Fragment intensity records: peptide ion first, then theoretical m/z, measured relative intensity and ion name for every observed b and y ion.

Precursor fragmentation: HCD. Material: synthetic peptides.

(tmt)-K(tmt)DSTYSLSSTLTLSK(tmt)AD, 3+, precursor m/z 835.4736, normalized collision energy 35
351.731 440 b2 2+
395.247 60 b3 2+
445.771 210 b4 2+
527.303 450 b5 2+
562.340 370 y3
570.819 999 b6 2+
587.428 40 b1
627.361 529 b7 2+
649.372 809 y4
670.877 669 b8 2+
702.455 90 b2
714.393 380 b9 2+
762.456 490 y5
764.917 270 b10 2+
807.943 70 y13 2+
821.459 190 b11 2+
863.504 909 y6
871.982 100 b12 2+
890.535 60 b4
976.588 230 y7
1053.598 60 b5
1077.635 180 y8
1140.630 100 b6
1164.667 170 y9
1251.699 200 y10
1364.783 60 y11

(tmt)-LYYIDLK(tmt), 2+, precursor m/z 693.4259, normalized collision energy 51
343.254 999 b1
376.276 240 y1
489.360 210 y2
506.318 400 b2
604.387 50 y3
669.381 80 b3
717.471 10 y4
782.465 10 b4
880.534 10 y5
897.492 30 b5

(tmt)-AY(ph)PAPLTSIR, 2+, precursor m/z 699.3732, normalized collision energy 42
175.119 789 y1
288.203 130 y2
295.187 20 y5 2+
301.207 749 b1
343.713 30 y6 2+
375.235 180 y3
379.232 90 y7 2+
476.283 180 y4
544.237 659 b2
589.367 30 y5
641.290 60 b3
686.420 310 y6
712.327 999 b4
757.457 80 y7
809.380 20 b5
854.509 420 y8
922.464 90 b6
1097.539 60 y9

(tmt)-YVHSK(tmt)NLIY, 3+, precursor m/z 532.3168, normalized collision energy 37
182.081 294 y1
295.165 59 y2
315.184 470 b3 2+
358.700 176 b4 2+
393.234 294 b1
492.302 940 b2
537.329 235 b5 2+
594.351 999 b6 2+
629.361 206 b3
650.893 176 b7 2+
966.582 88 y6

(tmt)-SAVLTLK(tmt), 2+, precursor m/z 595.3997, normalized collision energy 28
317.202 460 b1
376.276 689 y1
388.239 569 b2
487.308 999 b3
489.360 380 y2
590.407 859 y3
600.392 699 b4
701.440 390 b5
703.492 889 y4
802.560 380 y5
814.524 250 b6
873.597 290 y6

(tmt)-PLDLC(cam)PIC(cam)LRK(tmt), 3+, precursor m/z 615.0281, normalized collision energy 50
327.223 20 b1
376.276 350 y1
440.307 120 b2
508.318 30 y6 2+
555.334 999 b3
588.333 20 y7 2+
645.461 30 y3
668.418 180 b4
828.449 120 b5
1015.628 90 y6
1175.659 40 y7
1288.743 30 y8

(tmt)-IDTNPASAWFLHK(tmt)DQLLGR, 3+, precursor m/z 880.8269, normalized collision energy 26
175.119 323 y1
232.140 147 y2
343.254 382 b1
345.224 118 y3
458.281 617 b2
529.830 88 y7 2+
559.329 206 b3
586.367 999 y5
598.359 235 y8 2+
654.901 59 y9 2+
673.372 852 b4
701.394 206 y6
728.435 147 y10 2+
821.475 147 y11 2+
841.462 176 b6
856.994 59 y12 2+
900.510 88 y13 2+
928.494 176 b7
970.543 59 b13 2+
984.555 235 y15 2+
999.531 411 b8
1028.057 382 b14 2+
1041.576 118 y16 2+
1058.652 176 y7
1092.086 206 b15 2+
1148.628 88 b16 2+
1149.613 176 y18 2+
1185.610 147 b9
1195.711 264 y8
1233.681 206 b18 2+
1308.795 147 y9
1332.679 147 b10
1445.763 118 b11
1455.863 176 y10
1641.943 88 y11

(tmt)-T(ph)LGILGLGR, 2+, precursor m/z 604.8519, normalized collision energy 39
175.119 999 y1
232.140 160 y2
345.224 70 y3
402.246 350 y4
411.184 360 b1
515.330 460 y5
581.290 130 b3
628.414 130 y6
685.436 819 y7
694.374 220 b4
798.520 709 y8
807.458 70 b5
864.479 140 b6

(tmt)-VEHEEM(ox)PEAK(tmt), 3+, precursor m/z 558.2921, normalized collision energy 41
298.174 749 b3 2+
329.239 170 b1
337.208 150 y4 2+
362.695 809 b4 2+
376.276 300 y1
427.216 619 b5 2+
447.313 799 y2
458.281 999 b2
500.734 120 b6 2+
576.355 430 y3
595.340 609 b3
673.408 959 y4
724.383 250 b4
853.425 220 b5

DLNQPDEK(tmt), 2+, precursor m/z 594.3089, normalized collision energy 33
229.118 130 b2
343.161 120 b3
359.203 120 y4 2+
376.276 140 y1
471.220 60 b4
505.318 150 y2
620.345 80 y3
717.398 999 y4
845.457 40 y5

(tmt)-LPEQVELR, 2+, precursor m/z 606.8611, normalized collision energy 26
175.119 230 y1
288.203 899 y2
343.254 999 b1
417.246 10 y3
435.738 50 y7 2+
569.350 140 b3
644.373 120 y5
697.408 80 b4
796.477 80 b5
870.468 699 y7
925.519 480 b6
1038.603 90 b7

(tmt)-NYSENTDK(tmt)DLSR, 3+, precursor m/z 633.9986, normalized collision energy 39
175.119 500 y1
262.151 90 y2
344.213 290 b1
375.235 999 y3
424.264 679 y5 2+
481.777 50 y6 2+
490.262 60 y4
507.276 160 b2
532.301 40 y7 2+
589.322 160 y8 2+
594.308 150 b3
653.844 30 y9 2+
697.360 110 y10 2+
705.867 60 b8 2+
723.351 190 b4
763.380 739 b9 2+
778.891 110 y11 2+
819.922 60 b10 2+
837.394 90 b5
847.520 40 y5
863.438 230 b11 2+
938.442 20 b6
962.547 20 y6
1053.469 140 b7

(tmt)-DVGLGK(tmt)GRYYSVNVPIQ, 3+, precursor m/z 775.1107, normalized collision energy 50
147.076 150 y1
260.160 70 y2
345.197 999 b1
357.213 50 y3
444.266 190 b2
501.287 350 b3
514.829 130 b6 2+
614.371 190 b4
621.390 60 b8 2+
671.393 100 b5
784.453 50 b10 2+
827.969 70 b11 2+
855.480 30 y13 2+
912.022 40 y14 2+
934.525 50 b13 2+